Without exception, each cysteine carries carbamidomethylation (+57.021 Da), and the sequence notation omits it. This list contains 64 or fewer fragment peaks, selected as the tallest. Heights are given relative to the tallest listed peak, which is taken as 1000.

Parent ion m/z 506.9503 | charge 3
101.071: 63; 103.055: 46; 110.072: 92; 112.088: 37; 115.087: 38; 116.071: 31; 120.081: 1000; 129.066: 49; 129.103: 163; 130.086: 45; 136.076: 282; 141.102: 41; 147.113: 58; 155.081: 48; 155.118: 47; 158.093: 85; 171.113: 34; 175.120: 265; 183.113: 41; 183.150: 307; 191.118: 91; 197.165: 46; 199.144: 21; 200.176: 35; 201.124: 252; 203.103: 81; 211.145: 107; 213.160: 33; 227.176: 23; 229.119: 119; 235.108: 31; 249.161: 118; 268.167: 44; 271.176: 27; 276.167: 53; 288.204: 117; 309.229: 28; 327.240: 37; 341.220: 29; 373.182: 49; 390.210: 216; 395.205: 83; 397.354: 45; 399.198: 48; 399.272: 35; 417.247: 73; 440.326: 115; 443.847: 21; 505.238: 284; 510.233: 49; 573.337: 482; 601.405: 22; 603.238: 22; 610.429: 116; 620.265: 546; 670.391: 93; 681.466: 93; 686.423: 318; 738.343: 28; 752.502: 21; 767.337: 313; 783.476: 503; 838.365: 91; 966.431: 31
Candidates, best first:
#1 KVVLIGAAFDDNTR (confidence 99%)
PTMs: none | Calculated monoisotopic mass: 1517.8202 Da | Mass error: +5.8 ppm | Bond coverage: 11 of 13 | Precursor neutral mass: 1517.829 Da | Residues whose order the peaks leave open: K1-V3
Fragment matches: immonium F at 120.081, y5 at 620.265, y6 at 767.337, y4 at 505.238, y1 at 175.120, y3 at 390.210, b6 at 610.429, b4 at 440.326, b2-NH3 at 211.145, b7 at 681.466, y7 at 838.365, y1-NH3 at 158.093, internal-GA-CO at 101.071, y2 at 276.167, internal-GA at 129.066, y3-NH3 at 373.182, b3-H2O++ at 155.118, immonium R-NH3 at 112.088, b3 at 327.240, a2 at 200.176, internal-IG at 171.113, internal-VL at 213.160, y9 at 966.431, b3-H2O at 309.229, internal-LI at 227.176, y5-NH3 at 603.238, b8 at 752.502, internal-VV at 199.144

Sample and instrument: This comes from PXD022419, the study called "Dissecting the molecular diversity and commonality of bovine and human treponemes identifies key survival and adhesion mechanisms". Sample details: material: cell pellet. For digestion, trypsin was used. The experiment used Q Exactive as its mass spectrometer.